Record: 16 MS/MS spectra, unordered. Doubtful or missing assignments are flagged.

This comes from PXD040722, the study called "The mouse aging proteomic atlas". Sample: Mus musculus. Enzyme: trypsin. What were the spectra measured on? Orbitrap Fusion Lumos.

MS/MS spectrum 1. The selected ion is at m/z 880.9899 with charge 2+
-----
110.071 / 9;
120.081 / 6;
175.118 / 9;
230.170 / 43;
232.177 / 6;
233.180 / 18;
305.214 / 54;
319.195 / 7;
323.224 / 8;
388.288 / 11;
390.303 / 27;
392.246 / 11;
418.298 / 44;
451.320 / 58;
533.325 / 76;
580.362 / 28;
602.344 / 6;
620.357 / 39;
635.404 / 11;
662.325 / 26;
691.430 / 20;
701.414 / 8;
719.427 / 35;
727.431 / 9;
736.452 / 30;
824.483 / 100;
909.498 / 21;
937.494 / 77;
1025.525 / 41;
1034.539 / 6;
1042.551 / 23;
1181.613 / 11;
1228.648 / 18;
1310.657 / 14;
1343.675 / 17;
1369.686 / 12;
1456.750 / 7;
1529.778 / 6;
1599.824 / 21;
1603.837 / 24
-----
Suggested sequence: [+304.2071]-IDSVW[+31.9898]PFEK[+304.2071] [90%]
Backbone bonds with an ion: 8 of 8; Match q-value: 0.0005; Taxon: Mus musculus
Marked peaks: 120.08 [imm F] | 305.21 [whole tag] | 390.30 [a1] | 418.30 [b1] | 451.32 [y1] | 533.33 [b2] | 580.36 [y2] | 602.34 [b3-H2O] | 620.36 [b3] | 691.43 [a4] | 701.41 [b4-H2O] | 719.43 [b4] | 727.43 [y3] | 824.48 [y4] | 909.50 [a5] | 937.49 [b5] | 1025.53 [y5-NH3] | 1034.54 [b6] | 1042.55 [y5] | 1181.61 [b7] | 1228.65 [y7] | 1310.66 [b8] | 1343.68 [y8]

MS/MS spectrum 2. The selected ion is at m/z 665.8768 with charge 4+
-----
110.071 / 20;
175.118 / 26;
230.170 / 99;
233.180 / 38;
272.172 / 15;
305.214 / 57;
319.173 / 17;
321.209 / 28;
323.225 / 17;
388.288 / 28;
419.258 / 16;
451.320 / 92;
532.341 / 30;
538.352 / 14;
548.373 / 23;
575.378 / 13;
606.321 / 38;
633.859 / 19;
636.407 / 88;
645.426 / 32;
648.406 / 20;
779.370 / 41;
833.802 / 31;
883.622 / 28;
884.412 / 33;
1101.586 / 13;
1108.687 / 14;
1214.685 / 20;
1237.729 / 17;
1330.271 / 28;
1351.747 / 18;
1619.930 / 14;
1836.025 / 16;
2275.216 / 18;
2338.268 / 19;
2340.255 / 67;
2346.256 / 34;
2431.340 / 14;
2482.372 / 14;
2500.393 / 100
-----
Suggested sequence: [+304.2071]-WDYDK[+304.2071]NEW[+31.9898]K[+304.2071]K[+304.2071] [40%]
Marked peaks: 305.21 [whole tag] | 451.32 [y1] | 606.32 [b2] | 883.62 [y2] | 884.41 [b4]

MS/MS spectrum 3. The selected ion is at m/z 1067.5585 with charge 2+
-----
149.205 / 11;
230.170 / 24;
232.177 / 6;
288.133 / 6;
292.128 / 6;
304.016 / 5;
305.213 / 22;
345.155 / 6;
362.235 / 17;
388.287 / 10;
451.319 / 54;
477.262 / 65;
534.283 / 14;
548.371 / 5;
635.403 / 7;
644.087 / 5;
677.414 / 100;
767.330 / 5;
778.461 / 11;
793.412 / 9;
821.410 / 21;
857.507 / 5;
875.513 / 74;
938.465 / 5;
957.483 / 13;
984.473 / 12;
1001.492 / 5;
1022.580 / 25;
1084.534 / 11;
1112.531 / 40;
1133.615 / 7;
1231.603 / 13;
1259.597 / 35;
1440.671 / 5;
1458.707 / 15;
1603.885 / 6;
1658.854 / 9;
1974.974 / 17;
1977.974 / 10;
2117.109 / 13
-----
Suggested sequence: [+304.2071]-GDGPW[+3.9949]YQFPTPEK[+304.2071] [90%]
Backbone bonds with an ion: 10 of 12; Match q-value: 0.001; Taxon: Mus musculus
Marked peaks: 288.13 [internal PW[+3.9949]] | 292.13 [internal YQ] | 305.21 [whole tag] | 345.16 [internal GPW[+3.9949]] | 362.24 [b1] | 451.32 [y1] | 477.26 [b2] | 534.28 [b3] | 677.41 [y3] | 778.46 [y4] | 793.41 [a5] | 821.41 [b5] | 857.51 [y5-H2O] | 875.51 [y5] | 984.47 [b6] | 1022.58 [y6] | 1084.53 [a7] | 1112.53 [b7] | 1133.62 [y7-NH3] | 1231.60 [a8] | 1259.60 [b8] | 1440.67 [b10-NH3]

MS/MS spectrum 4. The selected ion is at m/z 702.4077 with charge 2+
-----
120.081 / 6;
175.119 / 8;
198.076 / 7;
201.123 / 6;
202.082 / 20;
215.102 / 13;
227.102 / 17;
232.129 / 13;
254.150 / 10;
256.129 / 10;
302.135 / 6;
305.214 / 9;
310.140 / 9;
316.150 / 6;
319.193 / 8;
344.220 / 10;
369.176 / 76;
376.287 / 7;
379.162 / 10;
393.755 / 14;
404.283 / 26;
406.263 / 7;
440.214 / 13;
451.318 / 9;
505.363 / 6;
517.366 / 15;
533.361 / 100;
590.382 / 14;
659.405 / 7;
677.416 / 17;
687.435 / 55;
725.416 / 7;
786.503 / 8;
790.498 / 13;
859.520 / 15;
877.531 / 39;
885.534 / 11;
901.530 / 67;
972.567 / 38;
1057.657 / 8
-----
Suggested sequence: [+304.2071]-VLP[+15.9949]GVDALSNV [70%]
Marked peaks: 215.10 [y2-NH3] | 232.13 [y2] | 302.14 [y3-NH3] | 305.21 [whole tag] | 376.29 [a1] | 404.28 [b1] | 517.37 [b2] | 687.44 [b4] | 786.50 [b5] | 901.53 [b6] | 972.57 [b7]

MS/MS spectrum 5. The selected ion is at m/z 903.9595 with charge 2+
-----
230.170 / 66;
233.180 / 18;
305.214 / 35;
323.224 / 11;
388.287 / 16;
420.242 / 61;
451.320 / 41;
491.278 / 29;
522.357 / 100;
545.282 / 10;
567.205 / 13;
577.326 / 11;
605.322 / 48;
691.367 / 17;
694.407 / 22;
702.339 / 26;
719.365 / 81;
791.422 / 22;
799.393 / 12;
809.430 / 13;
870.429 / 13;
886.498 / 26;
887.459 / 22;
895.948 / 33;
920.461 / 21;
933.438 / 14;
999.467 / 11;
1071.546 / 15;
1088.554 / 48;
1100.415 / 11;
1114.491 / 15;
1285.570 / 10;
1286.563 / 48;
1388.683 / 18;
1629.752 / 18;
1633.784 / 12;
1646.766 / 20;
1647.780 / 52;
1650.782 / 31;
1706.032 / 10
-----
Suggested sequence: [+304.2071]-DANNPAEN[-17.0265]GDAK[+304.2071] [65%]
Marked peaks: 305.21 [whole tag] | 420.24 [b1] | 451.32 [y1] | 491.28 [b2] | 522.36 [y2] | 567.21 [internal PAEN[-17.0265]GD] | 577.33 [a3] | 605.32 [b3] | 691.37 [a4] | 694.41 [y4] | 702.34 [b4-NH3] | 719.37 [b4] | 791.42 [y5] | 799.39 [b5-NH3] | 870.43 [b6-NH3] | 887.46 [b6] | 920.46 [y6] | 999.47 [b7-NH3] | 1088.55 [y8] | 1285.57 [b10]

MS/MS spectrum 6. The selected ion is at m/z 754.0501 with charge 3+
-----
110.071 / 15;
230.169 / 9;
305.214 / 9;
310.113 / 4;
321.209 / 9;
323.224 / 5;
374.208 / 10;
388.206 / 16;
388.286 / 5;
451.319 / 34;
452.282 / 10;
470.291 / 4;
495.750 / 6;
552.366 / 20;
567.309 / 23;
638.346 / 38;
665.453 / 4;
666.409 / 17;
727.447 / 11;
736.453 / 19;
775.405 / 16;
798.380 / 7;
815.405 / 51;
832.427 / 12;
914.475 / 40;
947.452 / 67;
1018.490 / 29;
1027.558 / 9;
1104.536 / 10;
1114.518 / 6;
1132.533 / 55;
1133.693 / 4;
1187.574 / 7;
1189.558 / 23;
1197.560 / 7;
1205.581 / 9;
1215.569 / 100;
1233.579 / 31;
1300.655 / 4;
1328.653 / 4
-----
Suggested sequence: [+304.2071]-FN[+0.9840]AHGDANTIVC[+45.9877]NTK[+304.2071] [90%]
Taxon: Mus musculus
Marked peaks: 110.07 [imm H] | 305.21 [whole tag] | 310.11 [internal HGD] | 388.21 [b4(2+)] | 451.32 [y1] | 452.28 [b1] | 552.37 [y2] | 567.31 [b2] | 638.35 [b3] | 666.41 [y3] | 775.41 [b4] | 798.38 [y4-NH3] | 815.41 [y4] | 832.43 [b5] | 914.48 [y5] | 947.45 [b6] | 1018.49 [b7] | 1027.56 [y6] | 1104.54 [a8] | 1114.52 [b8-H2O] | 1132.53 [b8] | 1205.58 [a9] | 1215.57 [b9-H2O] | 1233.58 [b9] | 1328.65 [b10-H2O]

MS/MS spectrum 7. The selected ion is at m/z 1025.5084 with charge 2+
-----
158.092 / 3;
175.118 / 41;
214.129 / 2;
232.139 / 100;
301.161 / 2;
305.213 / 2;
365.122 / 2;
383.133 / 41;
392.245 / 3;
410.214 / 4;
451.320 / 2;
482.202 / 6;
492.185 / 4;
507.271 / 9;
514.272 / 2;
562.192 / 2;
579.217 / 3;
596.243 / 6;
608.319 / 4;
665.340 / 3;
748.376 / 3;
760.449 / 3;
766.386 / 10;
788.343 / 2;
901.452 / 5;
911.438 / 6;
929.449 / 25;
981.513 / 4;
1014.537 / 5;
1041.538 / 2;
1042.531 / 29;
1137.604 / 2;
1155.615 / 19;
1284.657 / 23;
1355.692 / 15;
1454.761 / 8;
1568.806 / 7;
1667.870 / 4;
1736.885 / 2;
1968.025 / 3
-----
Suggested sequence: [+304.2071]-SDTGTYIIEAVNVC[+47.9847]GR [40%]
Marked peaks: 158.09 [y1-NH3] | 175.12 [y1] | 214.13 [y2-H2O] | 232.14 [y2] | 305.21 [whole tag] | 365.12 [y3-H2O] | 383.13 [y3] | 392.25 [b1] | 482.20 [y4] | 507.27 [b2] | 579.22 [y5-NH3] | 596.24 [y5] | 608.32 [b3] | 665.34 [b4] | 748.38 [b5-H2O] | 766.39 [b5] | 901.45 [a6] | 911.44 [b6-H2O] | 929.45 [b6] | 1014.54 [a7] | 1042.53 [b7] | 1137.60 [b8-H2O] | 1155.62 [b8] | 1284.66 [b9] | 1355.69 [b10] | 1454.76 [b11] | 1568.81 [b12] | 1667.87 [b13]

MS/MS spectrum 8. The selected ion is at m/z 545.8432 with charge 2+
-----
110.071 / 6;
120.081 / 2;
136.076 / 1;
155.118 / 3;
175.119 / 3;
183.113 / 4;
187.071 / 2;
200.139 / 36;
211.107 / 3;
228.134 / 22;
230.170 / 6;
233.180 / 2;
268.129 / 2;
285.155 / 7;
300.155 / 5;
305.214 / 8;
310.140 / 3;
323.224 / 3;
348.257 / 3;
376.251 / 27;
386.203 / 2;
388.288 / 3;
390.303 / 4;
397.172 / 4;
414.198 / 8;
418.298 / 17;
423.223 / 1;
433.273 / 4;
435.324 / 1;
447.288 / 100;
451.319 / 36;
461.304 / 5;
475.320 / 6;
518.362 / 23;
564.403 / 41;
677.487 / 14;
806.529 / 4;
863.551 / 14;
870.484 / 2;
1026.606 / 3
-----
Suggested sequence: NLGEILK[+304.2071] [95%]
Backbone bonds with an ion: 5 of 6; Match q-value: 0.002
Marked peaks: 187.07 [internal GE] | 200.14 [a2] | 211.11 [b2-NH3] | 228.13 [b2] | 268.13 [b3-NH3] | 285.16 [b3] | 300.16 [internal LGE] | 305.21 [whole tag] | 386.20 [a4] | 397.17 [b4-NH3] | 414.20 [b4] | 451.32 [y1] | 564.40 [y2] | 677.49 [y3] | 806.53 [y4] | 863.55 [y5]

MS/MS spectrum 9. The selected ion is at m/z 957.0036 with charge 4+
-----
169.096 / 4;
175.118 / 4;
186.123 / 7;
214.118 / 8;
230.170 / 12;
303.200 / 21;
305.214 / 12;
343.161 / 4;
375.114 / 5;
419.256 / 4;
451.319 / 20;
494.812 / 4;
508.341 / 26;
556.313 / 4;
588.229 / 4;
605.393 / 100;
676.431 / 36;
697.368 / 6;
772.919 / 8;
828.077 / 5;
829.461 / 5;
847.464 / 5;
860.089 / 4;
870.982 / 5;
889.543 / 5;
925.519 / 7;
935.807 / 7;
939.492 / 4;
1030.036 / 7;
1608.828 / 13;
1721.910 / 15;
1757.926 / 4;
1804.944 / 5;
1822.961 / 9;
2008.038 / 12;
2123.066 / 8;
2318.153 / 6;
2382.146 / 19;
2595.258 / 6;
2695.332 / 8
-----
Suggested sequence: [+304.2071]-NHK[+304.2071]EEM[+15.9949]SQLTGQN[+0.9840]SGDVNVEINVAPGK[+304.2071] [85%] / [+304.2071]-NHK[+304.2071]EEM[+15.9949]SQLTGQNSGDVN[+0.9840]VEINVAPGK[+304.2071] [10%]
Backbone bonds with an ion: 16 of 26; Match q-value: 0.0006; Taxon: Homo sapiens
Marked peaks, taking the likeliest candidate: 169.10 [internal AP] | 186.12 [internal VN-CO] | 214.12 [internal VN] | 303.20 [y3(2+)] | 305.21 [whole tag] | 343.16 [internal NVE] | 375.11 [internal N[+0.9840]SGD] | 419.26 [b1] | 451.32 [y1] | 494.81 [b3(2+)] | 508.34 [y2] | 556.31 [b2] | 605.39 [y3] | 676.43 [y4] | 697.37 [b6(2+)] | 889.54 [y6] | 1608.83 [b8] | 1721.91 [b9] | 1804.94 [b10-H2O] | 1822.96 [b10] | 2008.04 [b12] | 2123.07 [b13] | 2318.15 [b16-CH4SO] | 2382.15 [b16] | 2595.26 [b18]

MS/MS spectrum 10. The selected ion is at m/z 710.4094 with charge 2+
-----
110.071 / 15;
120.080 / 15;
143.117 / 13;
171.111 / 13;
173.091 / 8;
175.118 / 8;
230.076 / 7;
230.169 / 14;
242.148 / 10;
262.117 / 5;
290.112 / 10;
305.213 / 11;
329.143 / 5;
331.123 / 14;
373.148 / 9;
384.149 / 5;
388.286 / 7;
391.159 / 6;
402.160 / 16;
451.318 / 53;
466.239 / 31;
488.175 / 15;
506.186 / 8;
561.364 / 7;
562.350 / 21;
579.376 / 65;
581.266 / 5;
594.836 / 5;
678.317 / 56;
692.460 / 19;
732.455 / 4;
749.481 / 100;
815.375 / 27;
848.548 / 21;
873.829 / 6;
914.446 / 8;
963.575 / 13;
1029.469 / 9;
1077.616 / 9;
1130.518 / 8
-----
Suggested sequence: GIATNDVGIQK[+304.2071] [99%]
Backbone bonds with an ion: 9 of 10; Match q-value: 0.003; Taxon: Mus musculus
Marked peaks: 143.12 [a2] | 171.11 [b2] | 173.09 [internal AT] | 230.08 [internal ND] | 242.15 [b3] | 305.21 [whole tag] | 329.14 [internal NDV] | 331.12 [internal TND] | 402.16 [internal ATND] | 451.32 [y1] | 561.36 [y2-H2O] | 562.35 [y2-NH3] | 579.38 [y2] | 692.46 [y3] | 732.46 [y4-NH3] | 749.48 [y4] | 848.55 [y5] | 963.58 [y6] | 1077.62 [y7]

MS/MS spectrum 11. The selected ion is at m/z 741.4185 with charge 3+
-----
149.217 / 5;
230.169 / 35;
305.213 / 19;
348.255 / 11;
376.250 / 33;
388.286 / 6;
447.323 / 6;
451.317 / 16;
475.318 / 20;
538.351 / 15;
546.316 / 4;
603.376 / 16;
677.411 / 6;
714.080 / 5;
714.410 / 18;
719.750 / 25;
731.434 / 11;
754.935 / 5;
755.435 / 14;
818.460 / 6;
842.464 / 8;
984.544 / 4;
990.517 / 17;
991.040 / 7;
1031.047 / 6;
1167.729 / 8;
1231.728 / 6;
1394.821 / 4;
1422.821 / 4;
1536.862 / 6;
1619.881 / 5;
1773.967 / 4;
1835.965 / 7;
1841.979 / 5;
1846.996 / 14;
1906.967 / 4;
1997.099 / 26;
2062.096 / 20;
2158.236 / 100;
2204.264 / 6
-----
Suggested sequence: [+304.2071]-AVQQSGDK[+304.2071]NM[+15.9949]SK[+304.2071] via the M+1 peak [99%]
Backbone bonds with an ion: 10 of 11; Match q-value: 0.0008; Taxon: Mus musculus
Marked peaks: 305.21 [whole tag] | 348.26 [a1] | 376.25 [b1] | 447.32 [a2] | 451.32 [y1] | 475.32 [b2] | 538.35 [y2] | 603.38 [b3] | 714.41 [b4-NH3] | 719.75 [parent-CH4SO(3+)] | 731.43 [b4] | 818.46 [b5] | 990.52 [b7] | 1167.73 [y5-CH4SO] | 1231.73 [y5] | 1394.82 [a8] | 1422.82 [b8] | 1536.86 [b9]

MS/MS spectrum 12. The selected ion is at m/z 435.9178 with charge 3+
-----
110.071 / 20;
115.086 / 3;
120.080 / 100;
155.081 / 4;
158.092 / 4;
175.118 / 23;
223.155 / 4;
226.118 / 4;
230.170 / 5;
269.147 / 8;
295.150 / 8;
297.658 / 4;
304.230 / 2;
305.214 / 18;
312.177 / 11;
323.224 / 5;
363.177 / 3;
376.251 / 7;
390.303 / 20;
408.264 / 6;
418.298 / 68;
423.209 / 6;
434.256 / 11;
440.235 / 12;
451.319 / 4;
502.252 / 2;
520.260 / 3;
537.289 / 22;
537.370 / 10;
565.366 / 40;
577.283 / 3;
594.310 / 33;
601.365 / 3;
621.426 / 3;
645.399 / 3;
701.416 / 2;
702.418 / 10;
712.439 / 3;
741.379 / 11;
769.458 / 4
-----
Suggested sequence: [+304.2071]-LFFGPQHR [99%]
Backbone bonds with an ion: 7 of 7; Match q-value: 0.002; Taxon: Mus musculus
Marked peaks: 110.07 [imm H] | 120.08 [imm F] | 155.08 [internal GP] | 158.09 [y1-NH3] | 175.12 [y1] | 226.12 [internal PQ] | 269.15 [y4(2+)] | 295.15 [y2-NH3] | 297.66 [y5(2+)] | 305.21 [whole tag] | 312.18 [y2] | 363.18 [internal PQH] | 390.30 [a1] | 418.30 [b1] | 423.21 [y3-NH3] | 440.24 [y3] | 520.26 [y4-NH3] | 537.29 [y4] | 537.37 [a2] | 565.37 [b2] | 577.28 [y5-NH3] | 594.31 [y5] | 712.44 [b3] | 741.38 [y6] | 769.46 [b4]

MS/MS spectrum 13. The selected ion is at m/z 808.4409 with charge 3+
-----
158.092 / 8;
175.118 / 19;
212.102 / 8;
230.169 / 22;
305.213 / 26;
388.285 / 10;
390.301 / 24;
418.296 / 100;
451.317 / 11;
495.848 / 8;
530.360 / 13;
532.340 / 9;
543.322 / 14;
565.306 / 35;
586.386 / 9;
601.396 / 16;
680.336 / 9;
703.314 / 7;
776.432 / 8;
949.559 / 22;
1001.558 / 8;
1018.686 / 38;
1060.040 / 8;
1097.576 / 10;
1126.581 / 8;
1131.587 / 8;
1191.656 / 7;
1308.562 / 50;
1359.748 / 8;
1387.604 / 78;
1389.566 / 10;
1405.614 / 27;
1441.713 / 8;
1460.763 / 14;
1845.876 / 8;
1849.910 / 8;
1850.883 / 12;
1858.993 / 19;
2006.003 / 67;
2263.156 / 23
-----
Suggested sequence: [+304.2071]-LPAK[+304.2071]PEVSSD[-18.0106]EDVQYR [10%] / [+304.2071]-LPAK[+304.2071]PE[-18.0106]VSSDEDVQYR [5%] / [+304.2071]-LPAK[+304.2071]PEVSSDE[-18.0106]DVQYR [5%] / [+304.2071]-LPAK[+304.2071]PEVS[-18.0106]SDEDVQYR [5%]
Marked peaks, taking the likeliest candidate: 158.09 [y1-NH3] | 175.12 [y1] | 305.21 [whole tag] | 390.30 [a1] | 418.30 [b1] | 530.36 [internal K[+304.2071]P] | 565.31 [y4] | 586.39 [b3] | 601.40 [internal PAK[+304.2071]] | 680.34 [y5] | 703.31 [y12(2+)] | 1018.69 [b4] | 1308.56 [y11] | 1387.60 [y12-H2O] | 1405.61 [y12] | 1858.99 [b12] | 2006.00 [y15]

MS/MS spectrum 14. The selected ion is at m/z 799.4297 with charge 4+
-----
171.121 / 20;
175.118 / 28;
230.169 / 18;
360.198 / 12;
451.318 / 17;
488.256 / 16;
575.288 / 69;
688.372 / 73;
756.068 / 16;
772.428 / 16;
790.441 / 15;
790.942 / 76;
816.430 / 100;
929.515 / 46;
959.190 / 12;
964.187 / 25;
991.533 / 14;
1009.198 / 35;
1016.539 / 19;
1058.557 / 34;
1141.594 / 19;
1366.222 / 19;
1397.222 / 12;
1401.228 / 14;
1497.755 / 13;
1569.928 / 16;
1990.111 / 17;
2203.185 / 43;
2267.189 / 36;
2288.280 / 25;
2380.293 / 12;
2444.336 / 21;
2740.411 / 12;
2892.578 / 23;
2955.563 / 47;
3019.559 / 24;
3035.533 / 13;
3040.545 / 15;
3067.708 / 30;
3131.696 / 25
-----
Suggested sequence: [+304.2071]-K[+304.2071]K[+304.2071]M[+31.9898]EGDLNEM[+15.9949]EIQLSQANR [80%]
Marked peaks: 175.12 [y1] | 360.20 [y3] | 488.26 [y4] | 575.29 [y5] | 688.37 [y6] | 756.07 [b11(3+)] | 816.43 [y7] | 929.52 [y8] | 1058.56 [y9] | 1141.59 [y10-CH4SO] | 1497.76 [y13-CH4SO] | 1990.11 [b9]

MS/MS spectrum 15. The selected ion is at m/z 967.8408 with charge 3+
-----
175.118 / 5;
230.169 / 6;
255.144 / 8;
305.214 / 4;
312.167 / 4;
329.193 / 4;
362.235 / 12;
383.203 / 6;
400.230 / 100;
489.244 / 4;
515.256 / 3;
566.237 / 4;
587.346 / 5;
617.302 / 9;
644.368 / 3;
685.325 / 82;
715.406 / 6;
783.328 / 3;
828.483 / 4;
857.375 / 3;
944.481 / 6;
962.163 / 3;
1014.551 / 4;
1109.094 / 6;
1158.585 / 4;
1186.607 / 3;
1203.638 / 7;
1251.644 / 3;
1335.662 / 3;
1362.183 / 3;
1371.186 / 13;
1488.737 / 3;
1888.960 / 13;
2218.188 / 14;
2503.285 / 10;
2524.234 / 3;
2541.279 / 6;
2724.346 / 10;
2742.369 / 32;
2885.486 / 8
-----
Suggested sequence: [+304.2071]-GPQGALGEP[+15.9949]GK[+304.2071]QGSRGDP[+15.9949]GDAGPR [70%]
Marked peaks: 175.12 [y1] | 255.14 [y2-NH3] | 305.21 [whole tag] | 312.17 [y3-NH3] | 329.19 [y3] | 362.24 [b1] | 383.20 [y4-NH3] | 400.23 [y4] | 515.26 [y5] | 587.35 [b3] | 644.37 [b4] | 685.33 [y7] | 715.41 [b5] | 783.33 [y8-NH3] | 828.48 [b6] | 857.38 [y9] | 944.48 [y16(2+)] | 962.16 [parent-NH3(3+)] | 1014.55 [b8] | 1109.09 [b17(2+)] | 1251.64 [b20(2+)]

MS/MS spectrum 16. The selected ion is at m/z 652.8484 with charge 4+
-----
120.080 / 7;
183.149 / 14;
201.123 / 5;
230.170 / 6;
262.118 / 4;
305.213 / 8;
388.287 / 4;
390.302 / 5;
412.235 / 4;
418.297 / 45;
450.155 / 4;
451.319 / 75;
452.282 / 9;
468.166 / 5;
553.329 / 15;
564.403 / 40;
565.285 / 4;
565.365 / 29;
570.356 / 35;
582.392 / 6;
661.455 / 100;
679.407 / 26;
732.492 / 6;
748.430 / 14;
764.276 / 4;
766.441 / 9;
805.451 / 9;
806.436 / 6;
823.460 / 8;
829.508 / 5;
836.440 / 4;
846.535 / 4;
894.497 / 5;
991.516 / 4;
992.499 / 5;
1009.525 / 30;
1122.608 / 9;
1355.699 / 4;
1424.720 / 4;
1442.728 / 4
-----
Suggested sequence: [+304.2071]-IFNSGADLSGITEENAPLK[+304.2071] with an aluminium ion in place of three protons (+23.958 Da); the site is not settled [90%]
Taxon: Mus musculus
Marked peaks: 120.08 [imm F] | 201.12 [internal LS] | 262.12 [internal FN] | 305.21 [whole tag] | 390.30 [a1] | 418.30 [b1] | 451.32 [y1] | 564.40 [y2] | 565.37 [b2] | 661.46 [y3] | 679.41 [b3] | 732.49 [y4] | 748.43 [b4-H2O] | 766.44 [b4] | 805.45 [b5-H2O] | 806.44 [b5-NH3] | 823.46 [b5] | 829.51 [y5-NH3] | 846.54 [y5] | 894.50 [b6] | 991.52 [b7-H2O] | 992.50 [b7-NH3] | 1009.53 [b7] | 1122.61 [b8]